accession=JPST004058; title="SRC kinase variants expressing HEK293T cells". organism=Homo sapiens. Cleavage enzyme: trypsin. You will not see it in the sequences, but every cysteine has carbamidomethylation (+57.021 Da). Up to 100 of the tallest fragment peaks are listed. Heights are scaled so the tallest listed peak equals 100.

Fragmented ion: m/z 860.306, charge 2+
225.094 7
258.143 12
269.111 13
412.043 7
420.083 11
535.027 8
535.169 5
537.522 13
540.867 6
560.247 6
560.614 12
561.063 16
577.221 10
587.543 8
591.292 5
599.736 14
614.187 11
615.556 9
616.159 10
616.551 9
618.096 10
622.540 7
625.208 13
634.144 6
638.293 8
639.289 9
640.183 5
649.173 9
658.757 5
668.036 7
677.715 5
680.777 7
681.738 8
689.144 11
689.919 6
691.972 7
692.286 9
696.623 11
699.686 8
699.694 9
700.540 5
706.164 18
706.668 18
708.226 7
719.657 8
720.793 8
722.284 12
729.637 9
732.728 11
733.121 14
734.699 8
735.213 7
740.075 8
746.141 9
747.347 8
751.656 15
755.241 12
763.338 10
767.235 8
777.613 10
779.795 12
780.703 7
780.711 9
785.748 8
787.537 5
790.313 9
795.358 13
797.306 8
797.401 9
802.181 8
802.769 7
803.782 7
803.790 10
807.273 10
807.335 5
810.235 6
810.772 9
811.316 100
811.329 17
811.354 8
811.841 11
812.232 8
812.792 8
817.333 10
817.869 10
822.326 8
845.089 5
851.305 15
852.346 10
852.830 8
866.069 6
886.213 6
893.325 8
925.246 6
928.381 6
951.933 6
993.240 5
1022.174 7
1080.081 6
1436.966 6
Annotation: y9 at 795.358; y11^2+ +Y(ph)D at 577.221; b6 at 810.235; b7 +D at 925.246; b13-NH3^2+ at 677.715; prec-H3PO4^2+ at 811.316; prec-H2O^2+ at 851.305
Candidate: GGS(ph)REY(ph)DTGGGSSSSR, low, 60%